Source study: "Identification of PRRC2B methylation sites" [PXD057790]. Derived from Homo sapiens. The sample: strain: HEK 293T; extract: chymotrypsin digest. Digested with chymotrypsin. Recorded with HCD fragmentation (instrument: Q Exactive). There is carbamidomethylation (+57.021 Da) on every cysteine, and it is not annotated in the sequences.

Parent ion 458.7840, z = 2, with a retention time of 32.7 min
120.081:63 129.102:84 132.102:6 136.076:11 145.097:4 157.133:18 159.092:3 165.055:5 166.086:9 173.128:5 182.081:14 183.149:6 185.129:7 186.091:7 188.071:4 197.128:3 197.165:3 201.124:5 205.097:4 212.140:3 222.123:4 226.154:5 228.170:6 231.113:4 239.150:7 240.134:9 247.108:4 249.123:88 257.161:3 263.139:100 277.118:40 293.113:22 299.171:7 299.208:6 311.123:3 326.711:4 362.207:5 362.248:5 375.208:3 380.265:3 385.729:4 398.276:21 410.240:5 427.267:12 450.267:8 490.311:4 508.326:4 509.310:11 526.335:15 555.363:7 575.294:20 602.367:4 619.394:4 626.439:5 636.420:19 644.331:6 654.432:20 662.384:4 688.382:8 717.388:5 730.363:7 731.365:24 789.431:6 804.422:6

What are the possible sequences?
KQAVKVPF - 99%

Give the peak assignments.
imm F = 120.08; y1 = 166.09; b2-H2O = 239.15; b2-NH3 = 240.13; b2 = 257.16; y2 = 263.14; int(QAV) = 299.17; int(AVK) = 299.21; y3 = 362.21; int(AVKV) = 398.28; b4-NH3 = 410.24; b4 = 427.27; p-NH3++ = 450.27; b5 = 555.36; a6 = 626.44; b6-H2O = 636.42; b6 = 654.43

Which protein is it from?
General transcription factor II-I (GTF2I, P78347), residues 752 to 759.

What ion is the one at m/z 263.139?
The ion y2 accounts for m/z 263.139: the last 2 residues (PF), charge 1+.

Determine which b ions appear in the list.
b2, b4, b5 and b6.